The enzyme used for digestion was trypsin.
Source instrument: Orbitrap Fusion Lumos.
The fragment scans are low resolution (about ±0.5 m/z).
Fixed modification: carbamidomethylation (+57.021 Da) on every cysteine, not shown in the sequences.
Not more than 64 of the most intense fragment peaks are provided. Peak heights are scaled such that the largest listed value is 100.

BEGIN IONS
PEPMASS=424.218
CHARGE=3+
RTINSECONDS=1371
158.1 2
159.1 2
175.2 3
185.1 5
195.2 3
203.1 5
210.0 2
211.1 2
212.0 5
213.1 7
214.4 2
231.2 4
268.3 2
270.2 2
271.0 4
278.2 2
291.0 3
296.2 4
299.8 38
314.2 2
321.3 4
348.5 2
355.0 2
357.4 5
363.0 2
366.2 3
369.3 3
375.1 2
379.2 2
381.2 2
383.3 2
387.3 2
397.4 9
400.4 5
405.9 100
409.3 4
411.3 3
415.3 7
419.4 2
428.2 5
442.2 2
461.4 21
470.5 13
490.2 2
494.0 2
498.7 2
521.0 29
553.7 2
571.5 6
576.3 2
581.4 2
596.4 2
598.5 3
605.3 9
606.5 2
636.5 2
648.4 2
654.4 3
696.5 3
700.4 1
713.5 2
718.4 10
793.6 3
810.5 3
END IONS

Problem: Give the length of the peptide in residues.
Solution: Peptide length = 11 residues.

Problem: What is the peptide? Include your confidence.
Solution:
1. ETTEPDGLPRR: 0.99

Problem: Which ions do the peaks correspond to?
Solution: 405.9 -> y7++, 299.8 -> y5++, 521.0 -> y9++, 461.4 -> b4+ or y8-H2O++, 470.5 -> y8++, 213.1 -> b2-H2O+, 571.5 -> y10++, 428.2 -> y3+, 203.1 -> a2+, 231.2 -> b2+, 411.3 -> y3-NH3+, 598.5 -> y5+, 175.2 -> y1+, 810.5 -> y7+

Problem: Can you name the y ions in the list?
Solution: y1, y3, y5, y7, y8, y9 and y10.